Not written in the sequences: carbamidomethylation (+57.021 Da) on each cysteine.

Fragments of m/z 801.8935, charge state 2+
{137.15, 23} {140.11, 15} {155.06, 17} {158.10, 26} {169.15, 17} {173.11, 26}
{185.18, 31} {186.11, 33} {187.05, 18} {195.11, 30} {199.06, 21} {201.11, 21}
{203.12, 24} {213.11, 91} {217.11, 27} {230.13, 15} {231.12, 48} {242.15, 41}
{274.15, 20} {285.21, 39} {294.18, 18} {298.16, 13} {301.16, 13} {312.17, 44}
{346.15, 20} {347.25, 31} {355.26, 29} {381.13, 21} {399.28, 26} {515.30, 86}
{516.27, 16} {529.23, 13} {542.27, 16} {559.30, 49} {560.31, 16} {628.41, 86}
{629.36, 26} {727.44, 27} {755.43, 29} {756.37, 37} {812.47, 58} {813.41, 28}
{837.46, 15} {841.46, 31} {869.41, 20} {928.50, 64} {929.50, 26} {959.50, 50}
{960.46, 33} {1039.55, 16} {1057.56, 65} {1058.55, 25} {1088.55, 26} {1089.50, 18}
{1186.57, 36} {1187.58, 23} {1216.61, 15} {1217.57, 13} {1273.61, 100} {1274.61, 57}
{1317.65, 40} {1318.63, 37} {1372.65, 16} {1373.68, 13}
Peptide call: ETVSEESNVLCLSK[Label:13C(6)15N(2)] (prob. 0.99)
Modified residues: a heavy SILAC label on K14
Monoisotopic mass: 1601.7698 Da
Precursor mass error: +1.6 ppm
Cleavages seen: 12 of 13
Protein: Elongation factor 2 (EEF2, P13639)
Protein positions: 581-594
Taxon: Homo sapiens
Assignments: [(155.06, "y1"), (242.15, "y2"), (355.26, "y3"), (515.30, "y4"), (628.41, "y5"), (727.44, "y6"), (841.46, "y7"), (928.50, "y8"), (1057.56, "y9"), (1186.57, "y10"), (1273.61, "y11"), (1372.65, "y12"), (231.12, "b2"), (1088.55, "b10"), (137.15, "y1-H2O"), (1039.55, "y9-H2O"), (213.11, "b2-H2O"), (312.17, "b3-H2O"), (399.28, "b4-H2O"), (203.12, "a2"), (529.23, "y9 2+ or b5-NH3"), (516.27, "y4 iso1"), (629.36, "y5 iso1"), (929.50, "y8 iso1"), (1058.55, "y9 iso1"), (1089.50, "b10 iso1"), (1187.58, "y10 iso1"), (1274.61, "y11 iso1"), (1373.68, "y12 iso1")]

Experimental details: The sample under study is from Homo sapiens. The instrument was Orbitrap Fusion. Fragment masses are of low resolution, good to about 0.5 m/z.